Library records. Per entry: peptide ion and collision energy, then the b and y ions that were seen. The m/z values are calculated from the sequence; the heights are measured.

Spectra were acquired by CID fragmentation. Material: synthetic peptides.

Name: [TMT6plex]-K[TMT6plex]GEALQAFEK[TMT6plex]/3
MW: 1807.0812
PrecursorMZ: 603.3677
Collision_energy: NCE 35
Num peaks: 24
322.728 1 b2^2+
326.697 1 y3^2+
376.276 21 y1
387.250 23 b3^2+
422.768 25 b4^2+
479.310 35 b5^2+
505.318 20 y2
543.340 100 b6^2+
578.858 60 b7^2+
582.827 4 y8^2+
587.428 3 b1
644.450 1 b2
652.387 53 y3
716.914 20 b9^2+
723.424 37 y4
773.492 3 b3
844.529 4 b4
851.482 11 y5
957.613 8 b5
964.567 3 y6
1035.604 4 y7
1085.672 2 b6
1156.709 1 b7
1221.668 1 y9

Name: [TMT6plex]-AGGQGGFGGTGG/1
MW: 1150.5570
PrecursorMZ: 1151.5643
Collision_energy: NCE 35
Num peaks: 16
348.151 1 y5
358.229 8 b2
415.250 21 b3
543.309 48 b4
552.241 1 y7
600.330 48 b5
609.263 2 y8
657.352 44 b6
737.321 3 y9
794.343 4 y10
804.420 9 b7
851.364 28 y11
861.442 100 b8
918.463 75 b9
1019.511 96 b10
1076.532 91 b11

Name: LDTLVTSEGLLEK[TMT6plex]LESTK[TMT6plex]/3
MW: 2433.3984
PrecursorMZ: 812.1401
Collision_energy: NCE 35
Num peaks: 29
330.166 4 b3
376.276 22 y1
443.250 3 b4
477.323 17 y2
542.318 8 b5
564.355 44 y3
582.374 22 y6^2+
643.366 6 b6
646.895 32 y7^2+
693.398 49 y4
703.437 26 y8^2+
730.398 12 b7
759.979 11 y9^2+
788.490 45 y10^2+
814.969 11 b13^2+
853.011 26 y11^2+
859.441 8 b8
871.511 32 b14^2+
896.527 35 y12^2+
916.462 4 b9
936.032 35 b15^2+
947.051 100 y13^2+
979.548 16 b16^2+
996.585 43 y14^2+
1029.546 11 b10
1053.127 5 y15^2+
1103.651 6 y16^2+
1142.630 8 b11
1271.673 4 b12

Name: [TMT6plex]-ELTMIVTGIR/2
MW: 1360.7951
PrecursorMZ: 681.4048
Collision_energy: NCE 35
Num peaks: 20
273.174 2 y5^2+
288.203 1 y2
329.716 3 y6^2+
345.224 11 y3
359.213 77 b1
395.236 3 y7^2+
446.272 13 y4
472.297 40 b2
545.341 29 y5
573.345 46 b3
658.425 47 y6
704.385 74 b4
789.465 57 y7
817.469 100 b5
890.513 90 y8
916.538 93 b6
1003.597 80 y9
1017.585 26 b7
1074.607 25 b8
1187.691 19 b9

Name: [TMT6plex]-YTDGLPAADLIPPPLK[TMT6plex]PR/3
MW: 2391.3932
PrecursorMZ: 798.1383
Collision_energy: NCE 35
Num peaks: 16
468.813 12 y6^2+
517.340 100 y7^2+
609.308 5 b3
630.424 3 y9^2+
666.330 2 b4
779.414 48 b5
839.566 5 y5
892.553 5 y15^2+
936.619 9 y6
947.504 2 b7
1018.541 2 b8
1033.672 84 y7
1133.568 20 b9
1146.756 3 y8
1246.652 10 b10
1359.736 24 b11

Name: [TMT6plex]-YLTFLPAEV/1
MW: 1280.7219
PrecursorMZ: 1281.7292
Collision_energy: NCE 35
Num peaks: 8
393.234 4 b1
506.318 9 b2
607.365 19 b3
754.434 53 b4
867.518 100 b5
964.570 2 b6
1035.608 8 b7
1164.650 26 b8

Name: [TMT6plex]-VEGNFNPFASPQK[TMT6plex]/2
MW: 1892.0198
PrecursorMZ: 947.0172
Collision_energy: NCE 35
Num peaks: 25
329.239 8 b1
376.276 23 y1
458.281 22 b2
504.334 5 y2
515.303 6 b3
601.387 96 y3
629.346 19 b4
688.419 69 y4
689.869 11 y10^2+
759.456 29 y5
776.414 29 b5
782.901 1 y12^2+
890.457 100 b6
906.525 7 y6
987.510 5 b7
1003.577 90 y7
1117.620 28 y8
1134.578 25 b8
1205.615 48 b9
1264.689 19 y9
1292.647 53 b10
1378.732 5 y10
1435.753 21 y11
1517.759 12 b12
1564.796 15 y12

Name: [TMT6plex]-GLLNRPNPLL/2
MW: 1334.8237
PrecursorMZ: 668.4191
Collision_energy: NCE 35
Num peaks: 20
245.186 2 y2
287.192 10 b1
342.239 15 y3
392.256 12 b5^2+
400.276 18 b2
440.782 4 b6^2+
456.282 1 y4
497.803 28 b7^2+
513.360 16 b3
546.330 22 b8^2+
553.334 8 y5
602.872 100 b9^2+
627.403 15 b4
709.436 6 y6
783.504 18 b5
823.478 16 y7
880.557 1 b6
936.562 22 y8
994.600 11 b7
1049.647 8 y9

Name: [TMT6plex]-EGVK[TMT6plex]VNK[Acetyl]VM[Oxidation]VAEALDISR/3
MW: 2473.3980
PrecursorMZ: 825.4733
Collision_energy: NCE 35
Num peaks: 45
262.151 2 y2
359.213 10 b1
375.235 54 y3
416.234 5 b2
436.784 19 b4^2+
437.735 1 y8^2+
486.318 18 b5^2+
487.269 8 y9^2+
490.262 11 y4
515.303 7 b3
543.340 27 b6^2+
560.787 1 y10^2+
603.346 12 y5
610.321 1 y11^2+
628.392 79 b7^2+
674.383 35 y6
677.927 95 b8^2+
695.374 4 y12^2+
751.444 55 b9^2+
752.395 11 y13^2+
800.978 24 b10^2+
801.930 18 y14^2+
803.426 51 y7
836.497 22 b11^2+
872.561 13 b4
874.463 46 y8
901.018 41 b12^2+
936.537 29 b13^2+
971.629 12 b5
973.531 29 y9
980.559 9 y15^2+
993.079 9 b14^2+
1030.093 2 y16^2+
1050.592 100 b15^2+
1058.604 27 y17^2+
1085.672 9 b6
1107.134 5 b16^2+
1120.567 25 y10
1150.650 13 b17^2+
1219.635 10 y11
1255.777 6 b7
1354.846 6 b8
1389.741 3 y12
1503.784 3 y13
1602.852 1 y14

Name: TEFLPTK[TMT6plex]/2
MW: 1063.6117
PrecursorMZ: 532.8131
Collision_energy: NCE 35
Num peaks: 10
231.098 5 b2
344.234 3 y4^2+
376.276 3 y1
378.166 23 b3
417.768 5 y5^2+
477.323 2 y2
491.250 51 b4
574.376 100 y3
687.460 6 y4
834.529 7 y5

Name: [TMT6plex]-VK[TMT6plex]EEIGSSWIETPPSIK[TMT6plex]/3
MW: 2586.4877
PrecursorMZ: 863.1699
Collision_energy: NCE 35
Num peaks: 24
376.276 8 y1
436.276 1 y6^2+
557.847 2 b6^2+
601.363 4 b7^2+
770.497 100 y5
815.539 1 b3
822.464 13 y13^2+
871.545 23 y6
909.506 82 b12^2+
944.582 3 b4
958.032 2 b13^2+
1000.588 20 y7
1057.666 3 b5
1106.617 3 b16^2+
1113.672 9 y8
1114.687 4 b6
1130.135 1 y16^2+
1201.719 2 b7
1288.751 2 b8
1299.751 2 y9
1474.831 2 b9
1587.915 2 b10
1716.957 2 b11
1818.005 8 b12

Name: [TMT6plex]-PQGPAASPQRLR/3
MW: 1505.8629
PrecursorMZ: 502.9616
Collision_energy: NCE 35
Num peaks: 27
175.119 23 y1
222.656 1 y3^2+
286.685 1 y4^2+
288.203 13 y2
327.223 46 b1
335.211 36 y5^2+
378.727 22 y6^2+
414.246 8 y7^2+
444.304 6 y3
449.764 5 y8^2+
455.282 26 b2
498.291 5 y9^2+
512.303 75 b3
526.802 22 y10^2+
572.363 6 y4
590.831 13 y11^2+
609.356 11 b4
610.341 62 b10^2+
666.883 100 b11^2+
669.415 27 y5
680.393 65 b5
751.430 33 b6
756.448 8 y6
827.485 3 y7
838.462 24 b7
898.522 1 y8
1052.596 1 y10

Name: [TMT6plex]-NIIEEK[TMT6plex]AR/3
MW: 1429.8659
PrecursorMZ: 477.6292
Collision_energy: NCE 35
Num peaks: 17
175.119 19 y1
246.156 2 y2
302.211 26 y3^2+
344.213 11 b1
366.732 45 y4^2+
431.253 8 y5^2+
457.297 53 b2
487.795 6 y6^2+
544.337 11 y7^2+
570.381 17 b3
593.366 50 b6^2+
603.414 6 y3
628.884 100 b7^2+
699.424 21 b4
732.457 2 y4
828.466 9 b5
861.499 2 y5